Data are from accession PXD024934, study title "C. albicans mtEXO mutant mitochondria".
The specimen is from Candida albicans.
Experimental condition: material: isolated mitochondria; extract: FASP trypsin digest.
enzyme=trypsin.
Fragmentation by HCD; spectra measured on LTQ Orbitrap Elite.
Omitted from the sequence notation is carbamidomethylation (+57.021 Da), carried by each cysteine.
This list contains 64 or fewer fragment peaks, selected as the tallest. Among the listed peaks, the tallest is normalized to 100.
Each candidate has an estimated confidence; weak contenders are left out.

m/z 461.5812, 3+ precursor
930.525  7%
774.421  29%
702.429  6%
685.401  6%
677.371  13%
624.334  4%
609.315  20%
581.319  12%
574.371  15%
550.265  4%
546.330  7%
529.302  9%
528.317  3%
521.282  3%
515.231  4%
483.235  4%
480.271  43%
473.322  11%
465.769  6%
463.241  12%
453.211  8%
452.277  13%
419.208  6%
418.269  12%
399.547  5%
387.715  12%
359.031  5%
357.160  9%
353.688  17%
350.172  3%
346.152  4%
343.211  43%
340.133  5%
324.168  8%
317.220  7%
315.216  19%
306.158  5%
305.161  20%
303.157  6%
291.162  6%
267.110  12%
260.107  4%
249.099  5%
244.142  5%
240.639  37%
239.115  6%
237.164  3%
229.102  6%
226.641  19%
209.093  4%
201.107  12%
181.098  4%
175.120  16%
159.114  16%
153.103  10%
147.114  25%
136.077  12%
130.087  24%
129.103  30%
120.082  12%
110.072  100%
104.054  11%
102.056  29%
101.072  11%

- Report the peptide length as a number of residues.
  The peptide is 12 residues long.

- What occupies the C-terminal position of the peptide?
  Lysine, written K.

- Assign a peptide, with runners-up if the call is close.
  - RSVHEPMQTGLK | 0.99

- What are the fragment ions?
  immonium H 110.072 | b4 480.271 | b3 343.211 | b4++ 240.639 | y1-H2O 129.103 | y7 774.421 | immonium E 102.056 | y1 147.114 | y1-NH3 130.087 | b5 609.315 | b5++ 305.161 | a3 315.216 | b6++ 353.688 | y3++ 159.114 | a4 452.277 | y6 677.371 | HE internal 267.110 | y4 418.269 | a5 581.319 | b4-NH3 463.241 | PM-CO internal 201.107 | y7++ 387.715 | immonium M 104.054 | immonium Q 101.072 | PMQ internal 357.160 | y5-NH3 529.302 | SVH internal 324.168 | SVHE internal 453.211 | y3 317.220 | y5 546.330 | HE-CO internal 239.115 | PM internal 229.102 | b7++ 419.208 | SVH-H2O internal 306.158 | b2 244.142 | HE-H2O internal 249.099 | b8++ 483.235 | PMQTG internal 515.231 | MQ internal 260.107 | y5-H2O 528.317

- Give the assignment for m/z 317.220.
  The peak at m/z 317.220 belongs to y3, i.e. the last 3 residues (GLK), charge 1+.